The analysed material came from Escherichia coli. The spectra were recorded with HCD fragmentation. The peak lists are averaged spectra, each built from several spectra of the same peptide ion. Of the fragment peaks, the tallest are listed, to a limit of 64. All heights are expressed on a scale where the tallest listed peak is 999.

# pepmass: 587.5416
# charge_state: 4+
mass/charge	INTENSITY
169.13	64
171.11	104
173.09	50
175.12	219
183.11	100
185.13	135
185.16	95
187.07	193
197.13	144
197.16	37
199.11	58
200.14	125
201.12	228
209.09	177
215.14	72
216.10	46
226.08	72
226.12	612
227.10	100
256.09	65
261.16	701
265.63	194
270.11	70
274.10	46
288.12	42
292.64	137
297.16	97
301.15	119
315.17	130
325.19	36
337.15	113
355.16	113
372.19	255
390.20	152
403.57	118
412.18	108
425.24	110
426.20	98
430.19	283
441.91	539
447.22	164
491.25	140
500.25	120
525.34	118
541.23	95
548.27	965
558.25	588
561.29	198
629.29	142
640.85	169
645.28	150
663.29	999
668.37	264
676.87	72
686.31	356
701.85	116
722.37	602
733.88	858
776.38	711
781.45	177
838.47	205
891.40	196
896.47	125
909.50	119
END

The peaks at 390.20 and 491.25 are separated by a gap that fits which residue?
The gap comes to 101.05. The residue that fits is threonine (T), residue mass 101.05.

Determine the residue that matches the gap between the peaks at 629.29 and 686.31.
Peak-to-peak difference 57.02; matches glycine (G), residue mass 57.02.

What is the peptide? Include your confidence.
{"DAKDQAGIDKIM(cam)IDLDGTENK": "85%", "DAKDQAGIDK(cam)IMIDLDGTENK": "10%", "DAKDQAGID(cam)KIMIDLDGTENK": "5%"}

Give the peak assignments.
261.16 is y2 | 390.20 is y3 | 491.25 is y4 | 548.27 is y5 | 663.29 is y6 | 776.38 is y7 | 891.40 is y8 | 187.07 is b2 | 315.17 is b3 | 430.19 is b4 | 558.25 is b5 | 629.29 is b6 | 686.31 is b7 | 372.19 is y3-H2O | 265.63 is y5-H2O²⁺ | 645.28 is y6-H2O | 297.16 is b3-H2O | 412.18 is b4-H2O | 541.23 is b5-NH3 | 171.11 is internal GI | 200.14 is internal AK | 256.09 is internal DGT-H2O | 270.11 is internal GTE-H2O | 274.10 is internal DGT | 288.12 is internal GTE

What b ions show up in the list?
b2, b3, b4, b5, b6 and b7.